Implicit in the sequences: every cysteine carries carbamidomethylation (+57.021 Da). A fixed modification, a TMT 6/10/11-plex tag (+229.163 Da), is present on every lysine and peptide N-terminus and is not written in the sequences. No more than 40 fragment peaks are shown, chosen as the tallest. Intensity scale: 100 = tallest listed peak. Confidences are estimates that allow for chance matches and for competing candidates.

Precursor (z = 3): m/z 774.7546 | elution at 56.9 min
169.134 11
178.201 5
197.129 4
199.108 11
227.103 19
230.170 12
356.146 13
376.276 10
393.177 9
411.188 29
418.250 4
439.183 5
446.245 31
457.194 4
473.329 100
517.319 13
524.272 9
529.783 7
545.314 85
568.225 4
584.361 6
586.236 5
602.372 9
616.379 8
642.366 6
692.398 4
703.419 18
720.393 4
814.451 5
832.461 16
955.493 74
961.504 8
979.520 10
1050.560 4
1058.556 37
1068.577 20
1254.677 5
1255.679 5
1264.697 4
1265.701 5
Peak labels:
376.276 y1 +K
473.329 y2 +P
602.372 y3 +E
703.419 y4 +T
832.461 y5 +E
961.504 y6 +E
1058.556 y7 +P
529.783 y7++
1254.677 y9 +PV
446.245 b2 +SE
545.314 b3 +V
642.366 b4 +P
955.493 b7 +PTD
1068.577 b8 +I
1264.697 b10 +PV
584.361 y3-H2O
814.451 y5-H2O
1050.560 b8-H2O
418.250 a2
517.319 a3
169.134 internal VP-CO
197.129 internal VP
199.108 internal PT
227.103 internal PE
356.146 internal PEE
411.188 internal PPTD
457.194 internal PEET
524.272 internal PPTDI
586.236 internal PEETE
230.170 intact tag
1255.679 y9 iso1
1265.701 b10 iso1
Leading candidate: SEVPPTDIPVPEETEPK, 0.99
Monoisotopic mass: 2321.2408 Da; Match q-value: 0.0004; Neutral mass: 2321.242 Da

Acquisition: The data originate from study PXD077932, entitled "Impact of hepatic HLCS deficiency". Sample species: Mus musculus. Conditions of this sample: run type: fraction series; material: liver; genotype: Hlcs floxed; time: 24 h fasted; tmt mix: eGFP-injected control and iCre-injected Hlcs liver knockout; fraction: 23. Enzyme used for proteolysis: trypsin. Precursors were fragmented using HCD; instrument: Orbitrap Fusion Lumos.